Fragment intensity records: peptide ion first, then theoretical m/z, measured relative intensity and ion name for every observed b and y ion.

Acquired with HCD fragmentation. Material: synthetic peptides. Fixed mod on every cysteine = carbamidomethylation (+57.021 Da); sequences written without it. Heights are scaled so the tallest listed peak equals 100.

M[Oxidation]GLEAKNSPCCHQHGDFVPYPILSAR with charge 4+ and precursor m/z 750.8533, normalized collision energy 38
175.119: 12.5 = y1
205.064: 11.9 = b2
246.156: 2.1 = y2
318.148: 14.6 = b3
328.708: 18.2 = y6(2+)
333.188: 7.5 = y3
410.240: 1.8 = y7(2+)
446.272: 30.0 = y4
447.191: 5.9 = b4
458.766: 2.2 = y8(2+)
518.228: 3.3 = b5
556.234: 1.9 = b14(3+)
559.356: 16.0 = y5
613.584: 11.9 = b16(3+)
646.323: 1.2 = b6
656.409: 100.0 = y6
662.607: 2.4 = b17(3+)
686.321: 1.7 = y17(3+)
701.289: 0.8 = b12(2+)
760.366: 2.1 = b7
765.318: 1.0 = b13(2+)
819.472: 10.7 = y7
833.848: 2.2 = b14(2+)
847.398: 2.4 = b8
916.525: 51.2 = y8
919.872: 10.0 = b16(2+)
993.406: 6.7 = b17(2+)
1042.940: 2.9 = b18(2+)

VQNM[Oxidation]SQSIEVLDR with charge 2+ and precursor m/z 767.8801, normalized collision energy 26
175.119: 22.9 = y1
228.134: 72.6 = b2
290.146: 23.8 = y2
342.177: 21.7 = b3
403.230: 50.3 = y3
489.213: 25.6 = b4
502.298: 18.1 = y4
631.341: 54.0 = y5
654.317: 82.2 = y11(2+)
718.346: 30.1 = y12(2+)
744.425: 23.4 = y6
831.457: 69.5 = y7
959.516: 41.7 = y8
1046.548: 58.2 = y9
1193.583: 25.0 = y10
1307.626: 100.0 = y11

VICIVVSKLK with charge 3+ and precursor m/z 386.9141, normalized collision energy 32
147.113: 19.7 = y1
213.160: 32.4 = b2
238.166: 2.1 = y4(2+)
260.197: 35.6 = y2
287.700: 1.9 = y5(2+)
337.234: 2.0 = y6(2+)
373.190: 80.0 = b3
388.292: 17.9 = y3
393.776: 1.0 = y7(2+)
473.791: 9.1 = y8(2+)
475.324: 77.4 = y4
486.274: 9.8 = b4
530.333: 1.5 = y9(2+)
574.392: 82.5 = y5
585.343: 1.9 = b5
673.461: 100.0 = y6
786.545: 25.9 = y7
946.575: 11.7 = y8

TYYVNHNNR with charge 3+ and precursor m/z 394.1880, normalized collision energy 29
175.119: 37.2 = y1
265.118: 9.7 = b2
270.635: 25.2 = y4(2+)
289.162: 5.1 = y2
327.657: 44.0 = y5(2+)
377.191: 39.1 = y6(2+)
403.205: 36.3 = y3
458.723: 49.6 = y7(2+)
540.255: 44.1 = y8(2+)
540.264: 44.1 = y4
654.307: 100.0 = y5
753.375: 30.6 = y6

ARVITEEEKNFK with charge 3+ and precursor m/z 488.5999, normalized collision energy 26
147.113: 47.0 = y1
220.653: 2.2 = b4(2+)
228.146: 12.0 = b2
268.663: 32.8 = y4(2+)
271.176: 31.9 = b5(2+)
294.181: 17.8 = y2
327.214: 19.2 = b3
333.184: 100.0 = y5(2+)
335.698: 10.0 = b6(2+)
397.706: 59.5 = y6(2+)
400.219: 10.1 = b7(2+)
408.224: 34.8 = y3
440.298: 83.3 = b4
462.227: 20.9 = y7(2+)
464.740: 3.0 = b8(2+)
512.751: 21.3 = y8(2+)
528.788: 8.8 = b9(2+)
536.319: 36.0 = y4
541.346: 57.0 = b5
569.293: 2.9 = y9(2+)
585.809: 22.1 = b10(2+)
618.827: 11.4 = y10(2+)
659.344: 33.4 = b11(2+)
665.362: 36.1 = y5
670.388: 68.1 = b6
794.404: 34.9 = y6
799.431: 43.8 = b7
923.447: 12.2 = y7
928.473: 19.3 = b8
1056.568: 3.7 = b9

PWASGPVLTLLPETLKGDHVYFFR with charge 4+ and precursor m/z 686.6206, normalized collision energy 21
175.119: 1.5 = y1
284.139: 8.4 = b2
355.176: 2.9 = b3
434.727: 1.7 = y6(2+)
442.208: 1.4 = b4
499.230: 1.7 = b5
536.944: 20.1 = y13(3+)
574.638: 4.9 = y14(3+)
612.333: 2.7 = y15(3+)
632.319: 3.0 = y4
646.016: 6.7 = y16(3+)
671.698: 3.4 = b19(3+)
683.710: 3.0 = y17(3+)
695.351: 8.8 = b7
704.721: 2.7 = b20(3+)
768.091: 6.2 = y20(3+)
797.102: 4.1 = y21(3+)
804.912: 100.0 = y13(2+)
808.435: 5.4 = b8
820.781: 13.8 = y22(3+)
861.454: 22.3 = y14(2+)
909.483: 6.1 = b9
917.996: 8.0 = y15(2+)
968.520: 9.6 = y16(2+)
1022.567: 9.2 = b10
1135.651: 2.9 = b11

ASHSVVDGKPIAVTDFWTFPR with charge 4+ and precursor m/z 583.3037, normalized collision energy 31
136.589: 0.3 = y2(2+)
175.119: 6.4 = y1
210.124: 1.4 = y3(2+)
260.648: 2.6 = y4(2+)
272.172: 20.0 = y2
291.156: 0.4 = b6(2+)
296.135: 9.5 = b3
348.669: 0.3 = b7(2+)
353.687: 7.9 = y5(2+)
383.167: 8.9 = b4
388.212: 0.7 = b12(3+)
419.240: 33.5 = y3
427.221: 2.4 = y6(2+)
441.227: 1.0 = b9(2+)
454.917: 0.9 = b14(3+)
482.236: 11.5 = b5
489.754: 1.4 = b10(2+)
520.288: 100.0 = y4
535.259: 0.5 = y8(2+)
542.282: 0.3 = b16(3+)
546.296: 4.4 = b11(2+)
581.304: 10.7 = b6
581.814: 21.4 = b12(2+)
583.970: 0.8 = y15(3+)
604.309: 0.6 = b17(3+)
631.349: 13.2 = b13(2+)
681.872: 3.2 = b14(2+)
696.331: 7.9 = b7
706.367: 34.6 = y5
719.365: 0.4 = b20(3+)
725.380: 1.1 = y12(2+)
739.386: 29.3 = b15(2+)
753.353: 2.4 = b8
812.920: 6.1 = b16(2+)
853.436: 5.2 = y6
881.448: 3.9 = b9
905.960: 0.5 = b17(2+)
968.462: 3.2 = y7
1069.510: 1.2 = y8
1091.584: 1.1 = b11
1162.621: 0.9 = b12
1261.690: 0.4 = b13
1477.765: 0.3 = b15

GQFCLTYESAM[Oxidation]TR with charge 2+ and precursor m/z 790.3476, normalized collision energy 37
175.119: 48.8 = y1
186.087: 100.0 = b2
276.167: 19.1 = y2
333.156: 22.6 = b3
581.271: 21.6 = y5
710.314: 23.2 = y6
873.377: 18.7 = y7
974.425: 41.2 = y8
1087.509: 17.8 = y9
1247.539: 36.0 = y10